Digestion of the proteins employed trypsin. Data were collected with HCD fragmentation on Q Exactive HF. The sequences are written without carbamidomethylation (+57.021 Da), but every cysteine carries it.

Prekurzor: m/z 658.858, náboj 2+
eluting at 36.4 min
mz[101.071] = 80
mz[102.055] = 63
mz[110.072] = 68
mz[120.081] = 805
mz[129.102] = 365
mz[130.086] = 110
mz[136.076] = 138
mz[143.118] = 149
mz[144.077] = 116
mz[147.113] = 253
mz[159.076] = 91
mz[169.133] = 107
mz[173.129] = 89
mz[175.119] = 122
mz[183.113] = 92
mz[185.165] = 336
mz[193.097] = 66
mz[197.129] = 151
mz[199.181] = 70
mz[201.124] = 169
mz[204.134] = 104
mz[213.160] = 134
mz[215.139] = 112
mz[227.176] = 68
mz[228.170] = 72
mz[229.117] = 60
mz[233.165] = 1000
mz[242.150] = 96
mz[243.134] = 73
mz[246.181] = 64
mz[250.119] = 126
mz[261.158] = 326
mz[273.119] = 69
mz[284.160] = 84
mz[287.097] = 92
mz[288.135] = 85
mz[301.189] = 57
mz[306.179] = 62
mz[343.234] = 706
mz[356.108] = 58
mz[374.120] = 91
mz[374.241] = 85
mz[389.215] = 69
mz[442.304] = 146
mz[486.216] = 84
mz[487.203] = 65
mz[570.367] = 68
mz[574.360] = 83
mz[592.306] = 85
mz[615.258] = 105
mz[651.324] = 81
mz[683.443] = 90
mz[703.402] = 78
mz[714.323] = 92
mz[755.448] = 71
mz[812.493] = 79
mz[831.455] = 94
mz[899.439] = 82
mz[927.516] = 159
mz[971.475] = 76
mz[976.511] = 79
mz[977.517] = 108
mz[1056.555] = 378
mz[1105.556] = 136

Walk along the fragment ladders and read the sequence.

Given a precursor m/z of 658.858 and a charge of 2+, the neutral mass equals 1315.701 Da.

Series: y; read from: C-terminus; start: water plus a proton (19.018):
y1 147.113: +128.095 = K
y2 246.181: +99.068 = V
y3 343.234: +97.053 = P
y4 442.304: +99.070 = V
y5 570.367: +128.063 = Q
y6 683.443: +113.076 = L/I
y7 812.493: +129.050 = E
y8 927.516: +115.023 = D
y9 1056.555: +129.039 = E
Taking the last y ion from MH+ leaves 260.15 = maybe F + L/I; order not shown

These singly charged ions give only part of the sequence: (260.15 Da)EDELQVPVK. Mass does not tell L from I, so L stands for either.

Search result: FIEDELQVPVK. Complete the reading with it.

Gap 260.15 -> FI (260.152)
Total: 1315.702 Da calculated, 1315.701 Da from the precursor.

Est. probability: 0.99
Peaks accounted for:
- a2+, 233.165
- Imm-F, 120.081
- y3+, 343.234
- y9+, 1056.555
- y1-H2O+, 129.102
- b2+, 261.158
- y1+, 147.113
- y8+, 927.516
- int(VP), 197.129
- y4+, 442.304
- int(IE-CO), 215.139
- y1-NH3+, 130.086
- int(VP-CO), 169.133
- int(LQ), 242.150
- int(EDE), 374.120
- y6+, 683.443
- int(DELQ), 486.216
- Imm-Q, 101.071
- y7+, 812.493
- int(IE), 243.134
- y2-H2O+, 228.170
- y5+, 570.367
- int(IEDE), 487.203
- y2+, 246.181
- Imm-E, 102.055
- int(EDE-H2O), 356.108